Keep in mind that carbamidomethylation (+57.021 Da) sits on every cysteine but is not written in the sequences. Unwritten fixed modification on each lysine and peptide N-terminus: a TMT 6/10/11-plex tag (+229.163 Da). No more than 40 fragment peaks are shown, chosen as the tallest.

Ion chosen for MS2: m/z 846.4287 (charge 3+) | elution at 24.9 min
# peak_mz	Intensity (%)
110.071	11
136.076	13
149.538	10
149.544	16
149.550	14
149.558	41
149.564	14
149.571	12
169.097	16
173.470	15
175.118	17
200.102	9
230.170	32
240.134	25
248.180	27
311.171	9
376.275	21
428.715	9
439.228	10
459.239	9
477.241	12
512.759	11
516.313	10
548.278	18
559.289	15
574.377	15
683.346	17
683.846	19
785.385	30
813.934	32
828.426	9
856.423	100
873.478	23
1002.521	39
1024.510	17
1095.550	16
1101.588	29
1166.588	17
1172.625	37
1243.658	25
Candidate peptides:
#1 AEEPEAPAAAQAAVENSGVLVER | good
PTMs: only the fixed ones
Molecular formula: C105[13C]4H178N29[15N]O39
Monoisotopic mass: 2536.2972 Da
Error: -13.0 ppm
Explained intensity: 59%
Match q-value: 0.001
Protein match: Uncharacterized protein (CTHT_0052820, G0SDS5)
Order not shown by the fragments: A1-E3, P4-E5, P7-A8, N16-V19, L20-E22
Peak identities:
y(1) 175.12
y(4) 516.31
y(8) 873.48
y(9) 1002.52
y(10) 1101.59
y(11) 1172.63
y(12) 1243.66
b(3) 559.29
b(5) 785.39
b(6) 856.42
b(8) 1024.51
b(9) 1095.55
b(10) 1166.59
a(6) 828.43
internal-AP 169.10
internal-AQ 200.10
internal-APA 240.13
internal-APAA 311.17
internal-PAAAQ 439.23
whole tag 230.17

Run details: Organism(s): Thermochaetoides thermophila. Conditions of this sample: strain: CGMCC 3.17990; material: mycelium; medium: CCM medium; time: 3 days growth; temperature: 30, 50 and 55 °C mixed in one TMT set; fraction: 3. The protease used was trypsin. Acquisition: HCD on Q Exactive Plus.